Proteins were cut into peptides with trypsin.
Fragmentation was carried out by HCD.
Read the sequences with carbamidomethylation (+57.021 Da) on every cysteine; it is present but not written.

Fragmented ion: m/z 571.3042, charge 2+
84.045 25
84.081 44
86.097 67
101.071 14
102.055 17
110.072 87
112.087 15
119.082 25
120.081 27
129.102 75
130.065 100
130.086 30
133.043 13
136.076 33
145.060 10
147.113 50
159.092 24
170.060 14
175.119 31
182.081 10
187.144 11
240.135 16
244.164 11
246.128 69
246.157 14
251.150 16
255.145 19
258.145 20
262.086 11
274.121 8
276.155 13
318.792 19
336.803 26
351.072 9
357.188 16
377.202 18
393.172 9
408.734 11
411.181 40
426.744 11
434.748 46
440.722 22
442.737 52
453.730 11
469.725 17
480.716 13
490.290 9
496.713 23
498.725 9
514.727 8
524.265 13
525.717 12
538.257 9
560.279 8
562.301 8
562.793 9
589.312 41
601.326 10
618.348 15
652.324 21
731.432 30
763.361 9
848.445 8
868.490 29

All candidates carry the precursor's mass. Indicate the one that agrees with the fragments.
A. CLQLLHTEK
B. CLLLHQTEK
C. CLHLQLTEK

Option C: CLHLQLTEK.

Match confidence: 99%
Marked peaks:
84.045  imm E-H2O
84.081  imm K-NH3
86.097  imm L/I
101.071  imm Q
102.055  imm E
110.072  imm H
129.102  y1-H2O
130.086  y1-NH3
133.043  a1
147.113  y1
246.128  a2
251.150  int(LH)
258.145  y2-H2O
274.121  b2
276.155  y2
377.202  y3
393.172  b3-H2O
411.181  b3
434.748  y7++
490.290  y4
524.265  b4
562.301  p-H2O++
562.793  p-NH3++
618.348  y5
652.324  b5
731.432  y6
848.445  b7-H2O
868.490  y7